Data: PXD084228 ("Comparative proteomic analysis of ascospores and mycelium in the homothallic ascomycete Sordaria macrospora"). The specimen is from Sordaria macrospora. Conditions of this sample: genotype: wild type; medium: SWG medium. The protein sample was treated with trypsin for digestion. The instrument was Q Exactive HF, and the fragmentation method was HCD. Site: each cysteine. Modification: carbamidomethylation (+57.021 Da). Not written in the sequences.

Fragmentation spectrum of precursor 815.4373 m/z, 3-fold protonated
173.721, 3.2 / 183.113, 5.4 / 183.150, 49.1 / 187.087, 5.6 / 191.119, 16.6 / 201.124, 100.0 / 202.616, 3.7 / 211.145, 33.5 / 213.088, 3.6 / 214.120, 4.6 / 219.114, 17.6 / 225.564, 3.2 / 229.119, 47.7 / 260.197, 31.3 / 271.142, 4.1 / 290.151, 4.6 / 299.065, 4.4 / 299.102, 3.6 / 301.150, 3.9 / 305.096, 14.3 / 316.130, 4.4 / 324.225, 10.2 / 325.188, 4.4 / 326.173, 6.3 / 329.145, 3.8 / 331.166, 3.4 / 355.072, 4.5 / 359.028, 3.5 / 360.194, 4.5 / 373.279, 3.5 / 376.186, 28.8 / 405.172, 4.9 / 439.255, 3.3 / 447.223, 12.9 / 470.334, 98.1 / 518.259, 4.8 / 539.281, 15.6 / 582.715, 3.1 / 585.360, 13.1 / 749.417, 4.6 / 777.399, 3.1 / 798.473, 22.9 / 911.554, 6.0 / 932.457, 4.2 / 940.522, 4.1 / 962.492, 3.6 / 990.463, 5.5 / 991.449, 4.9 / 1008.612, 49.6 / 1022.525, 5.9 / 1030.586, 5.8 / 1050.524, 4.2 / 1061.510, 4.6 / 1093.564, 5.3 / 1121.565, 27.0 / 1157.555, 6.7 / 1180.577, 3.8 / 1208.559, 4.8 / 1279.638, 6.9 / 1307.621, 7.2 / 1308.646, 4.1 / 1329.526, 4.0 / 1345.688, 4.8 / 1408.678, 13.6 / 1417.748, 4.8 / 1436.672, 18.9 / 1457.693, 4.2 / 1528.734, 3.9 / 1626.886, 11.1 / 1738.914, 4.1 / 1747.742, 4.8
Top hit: unidentified